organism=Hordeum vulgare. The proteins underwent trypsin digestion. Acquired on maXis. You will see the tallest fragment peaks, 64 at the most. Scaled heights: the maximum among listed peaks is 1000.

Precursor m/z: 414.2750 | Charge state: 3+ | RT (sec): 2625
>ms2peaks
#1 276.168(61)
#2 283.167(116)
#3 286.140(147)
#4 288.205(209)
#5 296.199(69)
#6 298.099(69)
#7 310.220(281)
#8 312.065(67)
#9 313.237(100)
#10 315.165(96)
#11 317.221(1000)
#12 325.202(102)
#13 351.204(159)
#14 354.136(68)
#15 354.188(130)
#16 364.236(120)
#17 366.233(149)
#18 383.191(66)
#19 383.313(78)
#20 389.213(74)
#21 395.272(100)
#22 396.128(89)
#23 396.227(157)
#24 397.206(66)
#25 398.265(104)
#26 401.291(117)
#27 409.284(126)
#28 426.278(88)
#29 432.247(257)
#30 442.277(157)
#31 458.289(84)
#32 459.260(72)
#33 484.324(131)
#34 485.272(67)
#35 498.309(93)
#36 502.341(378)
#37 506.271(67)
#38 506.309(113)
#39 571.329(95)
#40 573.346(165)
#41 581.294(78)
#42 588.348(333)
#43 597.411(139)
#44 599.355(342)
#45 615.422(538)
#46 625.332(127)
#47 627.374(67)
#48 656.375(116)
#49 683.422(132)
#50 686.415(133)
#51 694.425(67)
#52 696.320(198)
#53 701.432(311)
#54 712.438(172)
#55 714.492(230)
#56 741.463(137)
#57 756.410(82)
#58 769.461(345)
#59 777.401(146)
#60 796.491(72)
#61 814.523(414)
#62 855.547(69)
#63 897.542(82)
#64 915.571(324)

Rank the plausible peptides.
IVLTIIRDGLK - 99%

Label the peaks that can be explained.
y3+ (317.221); y4+ (432.247); y5+ (588.348); y6+ (701.432); y7+ (814.523); y8+ (915.571); y8++ (458.289); y5-NH3+ (571.329); y6-H2O+ (683.422); y9-NH3++ (506.309); b4-H2O+ (409.284); int. DGL (286.140); int. IIRD (498.309)